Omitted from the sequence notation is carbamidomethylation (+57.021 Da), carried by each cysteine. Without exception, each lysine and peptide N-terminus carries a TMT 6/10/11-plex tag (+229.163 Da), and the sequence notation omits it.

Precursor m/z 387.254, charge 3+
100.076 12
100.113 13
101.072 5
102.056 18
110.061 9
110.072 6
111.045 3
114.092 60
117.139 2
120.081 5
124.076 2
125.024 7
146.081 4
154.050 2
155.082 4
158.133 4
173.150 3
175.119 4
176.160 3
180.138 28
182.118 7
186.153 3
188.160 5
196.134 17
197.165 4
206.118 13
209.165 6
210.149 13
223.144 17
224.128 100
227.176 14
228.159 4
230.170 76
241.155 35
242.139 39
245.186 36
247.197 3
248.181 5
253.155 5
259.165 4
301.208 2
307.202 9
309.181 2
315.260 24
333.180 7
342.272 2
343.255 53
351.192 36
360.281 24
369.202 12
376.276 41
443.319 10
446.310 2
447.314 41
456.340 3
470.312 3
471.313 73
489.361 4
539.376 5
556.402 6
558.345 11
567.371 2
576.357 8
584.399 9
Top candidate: VAALEAK
Confidence in the match: 90%
Modified residues: only the fixed ones; Elemental formula: C47[13C]8H96N10[15N]2O14; Cleavages seen: 4 of 6; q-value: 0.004; Order not fixed by the main ion series: V1-A3
Peak assignments:
imm E	102.056
whole tag	230.170
y1	376.276
a3	443.319
y2	447.314
b3	471.313
a4	556.402
y3-H2O	558.345
y3	576.357
b4	584.399

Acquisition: The sample was obtained from Mus musculus. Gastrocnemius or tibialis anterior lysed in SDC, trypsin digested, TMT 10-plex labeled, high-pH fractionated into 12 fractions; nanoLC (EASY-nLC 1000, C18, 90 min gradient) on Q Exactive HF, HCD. Sample conditions: material: skeletal muscle. The protein sample was treated with trypsin for digestion. The spectra were recorded on Q Exactive HF.